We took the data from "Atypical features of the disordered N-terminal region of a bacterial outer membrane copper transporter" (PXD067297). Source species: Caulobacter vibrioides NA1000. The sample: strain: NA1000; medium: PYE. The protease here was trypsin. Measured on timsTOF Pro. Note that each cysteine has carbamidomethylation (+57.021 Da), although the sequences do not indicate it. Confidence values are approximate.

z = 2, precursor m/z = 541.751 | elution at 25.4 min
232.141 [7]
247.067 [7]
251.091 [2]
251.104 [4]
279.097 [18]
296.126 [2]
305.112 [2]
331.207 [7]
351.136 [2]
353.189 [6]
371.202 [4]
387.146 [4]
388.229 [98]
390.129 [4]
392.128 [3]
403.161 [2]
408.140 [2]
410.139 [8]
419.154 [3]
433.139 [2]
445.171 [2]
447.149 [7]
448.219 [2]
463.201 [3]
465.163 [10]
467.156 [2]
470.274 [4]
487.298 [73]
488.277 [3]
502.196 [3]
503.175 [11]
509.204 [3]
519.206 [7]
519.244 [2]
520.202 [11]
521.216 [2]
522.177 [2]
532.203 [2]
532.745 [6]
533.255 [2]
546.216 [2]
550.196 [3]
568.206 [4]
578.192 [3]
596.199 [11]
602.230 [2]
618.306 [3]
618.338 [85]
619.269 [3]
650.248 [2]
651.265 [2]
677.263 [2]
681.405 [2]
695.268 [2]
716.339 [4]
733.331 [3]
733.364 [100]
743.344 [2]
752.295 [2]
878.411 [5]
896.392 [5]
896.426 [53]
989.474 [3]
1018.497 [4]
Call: GEYDMVGVGR, almost certain
PTMs: none | Intensity explained: 81% | Backbone bonds with an ion: 7 of 9 | Source protein: Old yellow enzyme (OYE)-family NADH:flavin oxidoreductase (CCNA_02213, A0A0H3C8H7) | Position in protein: 322-331 | Measured neutral mass: 1081.487 Da | Residues whose order the peaks leave open: G1-E2, G9-R10
Peaks accounted for:
733.364  y7
388.229  y4
618.338  y6
487.298  y5
896.426  y8
279.097  int(YD)
596.199  b5
465.163  b4
410.139  int(YDM)
331.207  y3
447.149  b4-H2O
232.141  y2
532.745  p-H2O 2+
878.411  y8-H2O
390.129  int(EYD-H2O)
251.104  int(YD-CO)
470.274  y5-NH3
568.206  a5
371.202  y4-NH3
716.339  y7-NH3
509.204  int(YDMV)
578.192  b5-H2O
408.140  int(EYD)
677.263  b6-H2O
695.268  b6
752.295  b7
403.161  int(DMVG)